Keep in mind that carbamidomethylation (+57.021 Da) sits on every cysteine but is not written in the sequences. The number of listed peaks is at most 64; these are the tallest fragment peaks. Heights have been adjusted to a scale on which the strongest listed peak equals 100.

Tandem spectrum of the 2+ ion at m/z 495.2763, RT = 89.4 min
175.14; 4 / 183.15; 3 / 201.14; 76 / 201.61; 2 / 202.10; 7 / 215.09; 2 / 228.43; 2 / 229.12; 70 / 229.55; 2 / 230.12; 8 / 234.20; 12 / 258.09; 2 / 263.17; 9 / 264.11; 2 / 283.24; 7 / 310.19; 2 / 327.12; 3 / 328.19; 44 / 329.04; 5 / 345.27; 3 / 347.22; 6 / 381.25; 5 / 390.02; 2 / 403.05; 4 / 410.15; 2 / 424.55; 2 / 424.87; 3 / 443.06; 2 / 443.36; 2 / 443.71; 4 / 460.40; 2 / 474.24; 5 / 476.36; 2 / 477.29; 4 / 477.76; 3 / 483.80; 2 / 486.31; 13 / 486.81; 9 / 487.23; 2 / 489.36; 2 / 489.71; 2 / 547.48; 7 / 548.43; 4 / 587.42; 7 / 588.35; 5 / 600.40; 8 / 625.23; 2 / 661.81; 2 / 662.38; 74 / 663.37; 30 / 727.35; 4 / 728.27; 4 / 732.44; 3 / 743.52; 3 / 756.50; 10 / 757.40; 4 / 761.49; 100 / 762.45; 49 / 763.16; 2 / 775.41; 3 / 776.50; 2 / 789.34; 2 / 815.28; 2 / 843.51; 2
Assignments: a2 at 201.14, b2 at 229.12, y2 at 234.20, b3-H2O at 310.19, b3 at 328.19, y3 at 347.22, y7^2 at 381.25, precursor-H2O^2 at 486.31, y6 at 662.38, y6 isotope at 663.37, y7-H2O at 743.52, b7 at 756.50, b7 isotope at 757.40, y7 at 761.49, y7 isotope at 762.45, b8 at 843.51
Top hit: DLVDSLISK, 0.99
Molecular formula: C43H76N10O16; Explained intensity: 74%; Bond coverage: 5 of 8; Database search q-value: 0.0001; Protein: ABC transporter domain-containing protein (AB1Y20_013697, A0AB34IFU4); Position in protein: 156-164; Taxon: Prymnesium parvum; Observed mass: 988.538 Da

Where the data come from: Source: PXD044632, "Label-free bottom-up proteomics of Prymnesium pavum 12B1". The sample comes from Prymnesium parvum. Conditions of this sample: strain: 12B1; material: lyophilized cell pellet; extract: tryptic peptides (urea/SDS lysate). The peptides result from digestion with trypsin. For these measurements the instrument was Orbitrap Fusion and fragmentation was done by CID. Fragment m/z values are accurate only to about 0.5.